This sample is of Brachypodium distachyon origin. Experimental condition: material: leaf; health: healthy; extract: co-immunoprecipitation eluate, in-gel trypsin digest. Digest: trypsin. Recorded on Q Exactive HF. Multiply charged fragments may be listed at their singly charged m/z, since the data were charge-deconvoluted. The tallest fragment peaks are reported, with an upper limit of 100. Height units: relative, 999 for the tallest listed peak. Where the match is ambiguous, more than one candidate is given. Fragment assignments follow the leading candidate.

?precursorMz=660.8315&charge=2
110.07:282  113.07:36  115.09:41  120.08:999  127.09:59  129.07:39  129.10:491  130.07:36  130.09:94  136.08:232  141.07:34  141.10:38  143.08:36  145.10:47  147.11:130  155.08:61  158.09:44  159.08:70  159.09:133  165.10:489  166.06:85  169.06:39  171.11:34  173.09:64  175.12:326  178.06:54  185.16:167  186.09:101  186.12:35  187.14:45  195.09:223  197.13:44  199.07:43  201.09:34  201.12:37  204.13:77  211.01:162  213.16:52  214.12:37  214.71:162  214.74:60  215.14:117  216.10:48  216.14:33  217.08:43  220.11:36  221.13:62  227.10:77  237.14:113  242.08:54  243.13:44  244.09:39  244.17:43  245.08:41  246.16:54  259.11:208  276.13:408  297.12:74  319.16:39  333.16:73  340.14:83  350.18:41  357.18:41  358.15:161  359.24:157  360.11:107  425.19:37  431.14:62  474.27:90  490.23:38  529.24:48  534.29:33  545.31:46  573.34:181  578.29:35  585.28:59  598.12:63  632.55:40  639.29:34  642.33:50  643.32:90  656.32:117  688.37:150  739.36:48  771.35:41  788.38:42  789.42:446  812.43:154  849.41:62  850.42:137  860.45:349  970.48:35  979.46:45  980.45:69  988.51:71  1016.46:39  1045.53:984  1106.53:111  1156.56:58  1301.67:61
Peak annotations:
120.08  F immonium
1045.53  y10
789.42  y7
276.13  b2
860.45  y8
175.12  y1
259.11  b2-NH3
573.34  y5
359.24  y3
688.37  y6
186.09  internal QG
474.27  y4
333.16  b3
988.51  y9
173.09  internal AT
155.08  internal AT-H2O
1156.56  y11-NH3
246.16  y2
145.10  internal AT-CO
158.09  y1-NH3
217.08  internal TD
199.07  internal TD-H2O
578.29  y11-H2O²⁺
Peptide matches:
1) FQGQATDVDIAR | 99%
Modified residues: none
Monoisotopic mass: 1319.6470 Da
Error: +1.1 ppm
Intensity explained: 44%
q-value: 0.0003
Protein match: ATP-dependent Clp protease proteolytic subunit (LOC100842227, I1HEE5)
Taxon: Brachypodium distachyon
Neutral mass: 1319.648 Da